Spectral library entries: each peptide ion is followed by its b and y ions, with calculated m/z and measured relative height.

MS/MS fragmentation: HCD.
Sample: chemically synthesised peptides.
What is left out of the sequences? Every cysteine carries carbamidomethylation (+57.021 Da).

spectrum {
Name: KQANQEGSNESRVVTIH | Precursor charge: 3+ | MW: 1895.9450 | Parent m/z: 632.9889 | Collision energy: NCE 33
# MZ,Abund %,label
110.071,27.0,immonium H
156.077,100.0,y1
257.161,4.0,b2
269.161,9.0,y2
328.198,3.0,b3
370.208,5.0,y3
406.243,5.0,y7^2
469.277,1.0,y4
599.812,4.0,y11^2
664.334,3.0,y12^2
665.311,2.0,b12^2
714.845,2.0,b13^2
728.363,2.0,y13^2
756.363,1.0,b7
764.379,3.0,b14^2
785.384,2.0,y14^2
811.478,1.0,y7
814.903,7.0,b15^2
820.903,6.0,y15^2
871.445,3.0,b16^2
884.932,2.0,y16^2
1198.617,2.0,y11
}

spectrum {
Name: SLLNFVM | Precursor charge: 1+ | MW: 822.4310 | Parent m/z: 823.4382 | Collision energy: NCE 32
# MZ,Abund %,label
150.058,8.0,y1
201.123,99.0,b2
249.127,18.0,y2
314.207,48.0,b3
428.250,54.0,b4
575.319,100.0,b5
}

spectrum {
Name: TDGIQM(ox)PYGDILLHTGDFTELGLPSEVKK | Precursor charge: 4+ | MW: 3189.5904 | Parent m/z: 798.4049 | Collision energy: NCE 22
# MZ,Abund %,label
217.082,7.5,b2
274.103,17.5,b3
344.205,15.0,y6^2
387.187,25.0,b4
400.747,5.0,y7^2
429.258,5.0,y8^2
485.800,10.0,y9^2
515.246,15.0,b5
586.640,5.0,y16^3
662.281,25.0,b6
687.404,55.0,y6
699.725,10.0,y19^3
757.074,2.5,y21^3
760.404,2.5,y14^2
785.882,7.5,b14^2
800.488,5.0,y7
810.928,5.0,y15^2
811.428,7.5,y22^3
836.406,2.5,b15^2
843.779,100.0,y23^3
857.509,25.0,y8
879.457,12.5,y16^2
892.791,62.5,y24^3
935.477,65.0,y25^3
970.593,5.0,y9
992.179,10.0,y27^3
995.964,2.5,b18^2
1046.488,5.0,b19^2
1094.446,5.0,b10
1111.010,20.0,b20^2
1196.062,12.5,b22^2
1252.604,5.0,b23^2
1265.165,5.0,y23^2
}

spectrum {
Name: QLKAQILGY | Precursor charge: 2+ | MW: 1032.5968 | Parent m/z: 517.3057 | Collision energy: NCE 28
# MZ,Abund %,label
182.081,67.0,y1
239.103,100.0,y2
242.150,4.0,b2
341.716,10.0,b6^2
352.187,17.0,y3
398.258,3.0,b7^2
426.769,3.0,b8^2
441.282,6.0,b4
569.341,18.0,b5
682.425,49.0,b6
792.461,13.0,y7
795.509,19.0,b7
852.530,9.0,b8
}

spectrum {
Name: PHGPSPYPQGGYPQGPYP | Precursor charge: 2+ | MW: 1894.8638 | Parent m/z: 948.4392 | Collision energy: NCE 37
# MZ,Abund %,label
116.071,40.0,y1
235.119,60.0,b2
279.134,35.0,y2
292.140,12.0,b3
376.187,19.0,y3
433.208,29.0,y4
476.225,37.0,b5
538.251,18.0,b11^2
573.278,12.0,b6
619.783,7.0,b12^2
658.320,40.0,y6
736.341,95.0,b7
821.383,7.0,y7
833.394,7.0,b8
961.453,27.0,b9
1018.474,18.0,b10
1075.496,46.0,b11
1238.559,100.0,b12
1463.670,9.0,b14
1520.692,13.0,b15
}

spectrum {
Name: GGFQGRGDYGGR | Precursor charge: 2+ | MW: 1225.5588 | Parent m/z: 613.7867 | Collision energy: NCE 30
# MZ,Abund %,label
175.119,12.0,y1
262.119,5.0,b3
289.162,3.0,y3
390.177,3.0,b4
419.202,2.0,y8^2
452.225,100.0,y4
483.231,1.0,y9^2
567.252,2.0,y5
585.276,1.0,y11^2
603.300,5.0,b6
624.274,13.0,y6
775.348,89.0,b8
938.411,4.0,b9
995.433,4.0,b10
1052.454,10.0,b11
}